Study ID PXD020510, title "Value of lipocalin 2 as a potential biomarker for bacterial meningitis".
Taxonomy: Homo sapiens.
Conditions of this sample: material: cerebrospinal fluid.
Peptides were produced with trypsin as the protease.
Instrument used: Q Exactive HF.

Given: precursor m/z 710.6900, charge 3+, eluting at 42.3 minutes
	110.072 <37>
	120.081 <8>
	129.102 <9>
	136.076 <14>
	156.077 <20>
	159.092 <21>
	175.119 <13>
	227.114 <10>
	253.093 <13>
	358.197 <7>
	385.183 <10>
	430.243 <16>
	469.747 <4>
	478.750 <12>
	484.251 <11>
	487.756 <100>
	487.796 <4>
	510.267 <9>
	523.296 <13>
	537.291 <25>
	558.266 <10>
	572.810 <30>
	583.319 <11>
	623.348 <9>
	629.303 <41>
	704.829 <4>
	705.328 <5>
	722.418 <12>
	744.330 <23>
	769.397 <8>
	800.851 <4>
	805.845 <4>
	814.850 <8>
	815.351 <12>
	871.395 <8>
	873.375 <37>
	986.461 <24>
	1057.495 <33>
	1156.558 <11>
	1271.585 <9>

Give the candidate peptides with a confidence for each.
GTTHLLVHDVALEDAGYYR
P(correct): 99%
Could also be: none found

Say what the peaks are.
110.07: immonium H, 136.08: immonium Y, 175.12: y1, 253.09: int HD, 430.24: b8^2, 478.75: b9-H2O^2, 487.76: b9^2, 510.27: b5, 537.29: b10^2, 558.27: y4, 572.81: b11^2, 623.35: b6, 629.30: y5, 704.83: y12^2, 705.33: y12^2 isotope, 722.42: b7, 744.33: y6, 873.38: y7, 986.46: y8, 1057.50: y9, 1156.56: y10, 1271.59: y11

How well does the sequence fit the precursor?
Taking 710.6920 as the calculated m/z, the error equals -2.8 ppm.

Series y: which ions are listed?
y1, y4, y5, y6, y7, y8, y9, y10, y11 and y12.

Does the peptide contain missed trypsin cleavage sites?
No missed sites.

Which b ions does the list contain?
b5, b6, b7, b8, b9, b10 and b11.